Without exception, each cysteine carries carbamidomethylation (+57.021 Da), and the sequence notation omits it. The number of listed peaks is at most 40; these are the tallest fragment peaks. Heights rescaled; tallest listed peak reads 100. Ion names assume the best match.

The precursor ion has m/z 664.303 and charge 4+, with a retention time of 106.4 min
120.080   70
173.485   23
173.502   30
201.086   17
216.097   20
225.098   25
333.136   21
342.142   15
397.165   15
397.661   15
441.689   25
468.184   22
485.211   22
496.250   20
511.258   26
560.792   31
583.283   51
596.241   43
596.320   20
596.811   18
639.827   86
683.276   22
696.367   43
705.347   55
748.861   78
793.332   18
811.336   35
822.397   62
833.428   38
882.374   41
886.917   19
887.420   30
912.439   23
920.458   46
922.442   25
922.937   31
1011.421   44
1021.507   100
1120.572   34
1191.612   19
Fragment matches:
mz,ion
496.25,y_4
583.28,y_5 +S
696.37,y_6 +L
833.43,y_7 +H
920.46,y_8 +S
1021.51,y_9 +T
511.26,y_9^2
1120.57,y_10 +V
560.79,y_10^2
1191.61,y_11 +A
639.83,y_12^2 +S
705.35,y_13^2 +M
748.86,y_14^2 +S
822.40,y_15^2 +F
886.92,y_16^2 +E
922.44,y_17^2 +A
225.10,b_2 +SH
468.18,b_4 +DQ
596.24,b_5 +Q
683.28,b_6 +S
342.14,b_6^2
811.34,b_7 +Q
882.37,b_8 +A
441.69,b_8^2
1011.42,b_9 +E
333.14,b_6-H2O^2
793.33,b_7-H2O
397.17,b_7-H2O^2
397.66,b_7-NH3^2
201.09,int(AE)
216.10,int(QS)
120.08,imm. F
887.42,y_16^2 13C
922.94,y_17^2 13C
Assignment: SHDQQSQAEFSMSAVTSHLSGTYR
Probability: 0.99
Modifications: none
Calculated mass: 2653.1827 Da
Observed mass: 2653.183 Da
Residues the ladder does not order: S1-H2, D3-Q4, G21-R24

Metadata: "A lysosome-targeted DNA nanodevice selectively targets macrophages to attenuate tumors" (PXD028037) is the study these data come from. The sample was prepared from Mus musculus. Digested with trypsin. Acquisition details: instrument Orbitrap Fusion Lumos, fragmentation HCD.